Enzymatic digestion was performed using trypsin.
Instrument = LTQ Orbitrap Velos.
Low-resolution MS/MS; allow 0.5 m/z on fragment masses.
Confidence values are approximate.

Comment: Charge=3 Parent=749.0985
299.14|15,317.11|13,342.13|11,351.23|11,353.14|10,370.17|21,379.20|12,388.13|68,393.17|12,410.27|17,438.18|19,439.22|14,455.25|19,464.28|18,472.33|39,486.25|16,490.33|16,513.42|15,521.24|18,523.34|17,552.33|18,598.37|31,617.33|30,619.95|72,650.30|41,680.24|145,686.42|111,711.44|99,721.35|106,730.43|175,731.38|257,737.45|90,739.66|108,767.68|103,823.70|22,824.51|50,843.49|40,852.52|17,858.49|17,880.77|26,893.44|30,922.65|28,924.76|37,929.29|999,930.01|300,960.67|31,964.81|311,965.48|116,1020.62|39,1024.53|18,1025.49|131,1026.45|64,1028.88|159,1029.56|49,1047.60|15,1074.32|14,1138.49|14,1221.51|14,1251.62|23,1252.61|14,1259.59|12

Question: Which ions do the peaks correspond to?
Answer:
| m/z | ion |
|---|---|
| 929.29 | y17++ |
| 964.81 | y18++ |
| 1028.88 | y19++ |
| 686.42 | y19+++ |
| 711.44 | b7+ or y13++ |
| 388.13 | b4+ |
| 598.37 | b6+ |
| 960.67 | y9+ |
| 370.17 | b4-H2O+ |

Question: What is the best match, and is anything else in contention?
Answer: STQAPLIIR(+6.02)PDSGNPLDTVLK(+4.03) (prob. 99%)

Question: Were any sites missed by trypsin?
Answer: No.

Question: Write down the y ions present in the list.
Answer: y9, y17, y18 and y19.